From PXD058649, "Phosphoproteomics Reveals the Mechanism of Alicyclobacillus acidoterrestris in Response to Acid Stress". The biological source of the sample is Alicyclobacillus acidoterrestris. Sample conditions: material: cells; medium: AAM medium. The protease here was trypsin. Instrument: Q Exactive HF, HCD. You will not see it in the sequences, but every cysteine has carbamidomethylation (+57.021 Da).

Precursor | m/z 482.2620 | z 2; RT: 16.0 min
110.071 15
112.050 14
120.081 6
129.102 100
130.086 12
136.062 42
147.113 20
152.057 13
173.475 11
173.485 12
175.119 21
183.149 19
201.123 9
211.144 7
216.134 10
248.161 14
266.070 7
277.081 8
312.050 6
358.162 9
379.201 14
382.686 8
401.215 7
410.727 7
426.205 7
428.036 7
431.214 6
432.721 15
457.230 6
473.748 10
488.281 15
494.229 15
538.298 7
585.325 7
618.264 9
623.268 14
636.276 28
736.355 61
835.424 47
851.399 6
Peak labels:
147.113 y1 +K
248.161 y2 +T
379.201 y3 +M
494.229 y4 +D
623.268 y5 +E
736.355 y6 +I
835.424 y7 +V
585.325 b5
129.102 y1-H2O
130.086 y1-NH3
211.144 b2-NH3
473.748 p-NH3²⁺
358.162 int IED
457.230 int VIED
Top candidate: KVIEDMTK 99%
Modified residues: none; Chemical formula: C41H74N10O14S; Calculated monoisotopic mass: 962.5107 Da; Cleavages seen: 7 of 7; Protein: Fructose-6-phosphate aldolase (fsa, T0DT74); Location: 191-198; Residues whose order the peaks leave open: none